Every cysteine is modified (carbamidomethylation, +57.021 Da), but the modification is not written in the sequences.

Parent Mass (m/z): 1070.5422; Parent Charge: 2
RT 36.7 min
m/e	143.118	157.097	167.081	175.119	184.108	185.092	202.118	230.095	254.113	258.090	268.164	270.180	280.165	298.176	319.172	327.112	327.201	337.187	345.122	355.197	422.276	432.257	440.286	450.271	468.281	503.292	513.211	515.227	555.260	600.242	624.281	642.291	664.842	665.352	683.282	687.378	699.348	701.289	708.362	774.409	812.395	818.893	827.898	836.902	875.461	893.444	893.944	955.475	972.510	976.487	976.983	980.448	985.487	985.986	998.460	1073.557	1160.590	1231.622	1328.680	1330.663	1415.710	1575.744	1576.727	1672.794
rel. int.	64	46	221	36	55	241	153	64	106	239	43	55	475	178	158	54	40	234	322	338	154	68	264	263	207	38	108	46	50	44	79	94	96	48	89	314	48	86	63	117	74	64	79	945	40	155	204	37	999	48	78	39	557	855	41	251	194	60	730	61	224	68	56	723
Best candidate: GIPSLPCSPASTPTSPSALGSR
P(correct): 99%
Other contenders: none
Mods: only the fixed ones
Elemental formula: C90H150N26O32S
Calculated monoisotopic mass: 2139.0630 Da
Error: +3.2 ppm
Share of listed intensity explained: 91%
Cleavages seen: 18 of 21
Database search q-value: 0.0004
Measured neutral mass: 2139.070 Da
Order not fixed by the main ion series: G1-I2, P16-S17, G20-S21
Annotation:
143.118  a2
157.097  internal PS-CO
167.081  internal PS-H2O
175.119  y1
185.092  internal PS
230.095  internal PC-CO
258.090  internal PC
268.164  b3
280.165  internal IPS-H2O
298.176  internal IPS
319.172  y3
327.112  internal PCS-H2O
327.201  a4
337.187  b4-H2O
345.122  internal PCS
355.197  b4
432.257  y4
440.286  a5
450.271  b5-H2O
468.281  b5
503.292  y5
513.211  internal PCSPA
555.260  internal PSLPC
600.242  internal PCSPAS
642.291  internal PSLPCS
664.842  y14²⁺
665.352  y14²⁺ iso1
687.378  y7
699.348  y15-H2O²⁺
708.362  y15²⁺
774.409  y8
812.395  b8
827.898  y17-H2O²⁺
836.902  y17²⁺
875.461  y9
893.444  y18²⁺
893.944  y18²⁺ iso1
955.475  y10-NH3
972.510  y10
976.487  y20-H2O²⁺
976.983  y20-H2O²⁺ iso1
985.487  y20²⁺
985.986  y20²⁺ iso1
1073.557  y11
1160.590  y12
1231.622  y13
1328.680  y14
1415.710  y15
1575.744  y16
1576.727  y16 iso1
1672.794  y17

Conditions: The sample: run type: standard; material: synthetic tryptic peptide pool. Spectra were recorded on Orbitrap Fusion ETD using HCD fragmentation. The peptides are synthetic standards.